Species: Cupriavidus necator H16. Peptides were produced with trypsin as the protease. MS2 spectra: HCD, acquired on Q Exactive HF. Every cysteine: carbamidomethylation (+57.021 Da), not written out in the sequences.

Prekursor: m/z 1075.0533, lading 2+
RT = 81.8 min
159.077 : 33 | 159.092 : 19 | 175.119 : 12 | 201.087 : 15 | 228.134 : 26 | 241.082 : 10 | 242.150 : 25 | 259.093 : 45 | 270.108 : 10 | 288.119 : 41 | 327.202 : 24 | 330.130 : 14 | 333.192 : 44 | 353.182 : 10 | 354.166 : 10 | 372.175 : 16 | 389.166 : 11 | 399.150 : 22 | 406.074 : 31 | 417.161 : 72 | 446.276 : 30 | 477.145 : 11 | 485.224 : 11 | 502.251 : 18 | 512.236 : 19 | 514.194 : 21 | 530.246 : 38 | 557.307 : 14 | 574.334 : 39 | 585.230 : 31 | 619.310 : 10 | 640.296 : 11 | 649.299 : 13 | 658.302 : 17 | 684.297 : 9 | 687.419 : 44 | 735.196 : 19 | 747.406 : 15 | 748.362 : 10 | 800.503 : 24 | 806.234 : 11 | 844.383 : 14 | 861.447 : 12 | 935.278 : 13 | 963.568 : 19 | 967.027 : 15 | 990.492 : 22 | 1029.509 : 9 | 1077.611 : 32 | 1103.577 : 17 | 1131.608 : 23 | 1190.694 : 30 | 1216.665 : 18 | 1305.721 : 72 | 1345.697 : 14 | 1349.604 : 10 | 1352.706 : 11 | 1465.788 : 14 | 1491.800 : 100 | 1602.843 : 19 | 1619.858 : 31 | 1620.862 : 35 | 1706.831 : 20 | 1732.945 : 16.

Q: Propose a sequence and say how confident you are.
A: SAEELQWDLNYLLQLWK
How sure: very strong, 99%

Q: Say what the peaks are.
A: 1491.800 y11; 417.161 b4; 1305.721 y10; 259.093 internal EE; 333.192 y2; 687.419 y5; 288.119 b3; 574.334 y4; 530.246 b5; 1620.862 y12 iso1; 159.077 b2; 1077.611 y8; 1619.858 y12; 1190.694 y9; 446.276 y3; 228.134 internal LN; 242.150 internal LQ; 800.503 y6; 399.150 b4-H2O; 512.236 b5-H2O; 1602.843 y12-NH3; 159.092 imm W; 963.568 y7; 502.251 a5; 658.302 b6; 1732.945 y13; 372.175 internal EEL; 201.087 internal AE; 844.383 b7; 330.130 internal AEE; 557.307 y4-NH3; 640.296 b6-H2O; 389.166 a4; 1349.604 b11; 354.166 internal EEL-H2O; 241.082 internal EE-H2O; 270.108 b3-H2O

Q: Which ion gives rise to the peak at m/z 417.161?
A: m/z 417.161 is assigned as b4, that is, the first 4 residues (SAEE), charge 1+.

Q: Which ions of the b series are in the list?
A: b2, b3, b4, b5, b6, b7 and b11.

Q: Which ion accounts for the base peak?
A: The peak at m/z 1491.800 is assigned to y11, which represents the last 11 residues (WDLNYLLQLWK), charge 1+.

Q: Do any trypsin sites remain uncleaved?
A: None.